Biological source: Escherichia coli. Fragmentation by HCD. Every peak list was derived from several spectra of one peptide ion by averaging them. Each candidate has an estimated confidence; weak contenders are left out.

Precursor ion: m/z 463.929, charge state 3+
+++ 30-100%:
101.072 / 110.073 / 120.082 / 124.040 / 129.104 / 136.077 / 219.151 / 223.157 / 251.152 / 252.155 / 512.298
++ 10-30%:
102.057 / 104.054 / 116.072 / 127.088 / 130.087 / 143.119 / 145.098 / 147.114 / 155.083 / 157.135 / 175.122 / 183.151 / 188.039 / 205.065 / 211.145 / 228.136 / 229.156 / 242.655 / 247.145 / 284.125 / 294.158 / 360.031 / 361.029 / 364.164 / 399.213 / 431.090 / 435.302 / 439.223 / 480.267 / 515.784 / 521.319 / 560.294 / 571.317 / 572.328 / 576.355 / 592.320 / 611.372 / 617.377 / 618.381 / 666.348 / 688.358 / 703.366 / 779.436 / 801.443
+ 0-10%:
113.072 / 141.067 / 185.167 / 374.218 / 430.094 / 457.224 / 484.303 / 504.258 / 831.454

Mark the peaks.
147.11 = y1 +K | 703.37 = y6 | 831.45 = y7 +K | 480.27 = y9²⁺ +GA | 515.78 = y10²⁺ +A | 572.33 = y11²⁺ +L | 247.15 = b2 +FV | 129.10 = y1-H2O | 130.09 = y1-NH3 | 219.15 = a2 | 101.07 = imm Q | 102.06 = imm E | 120.08 = imm F

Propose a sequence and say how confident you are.
FVLAGAKLEQADK
Estimated probability: 0.99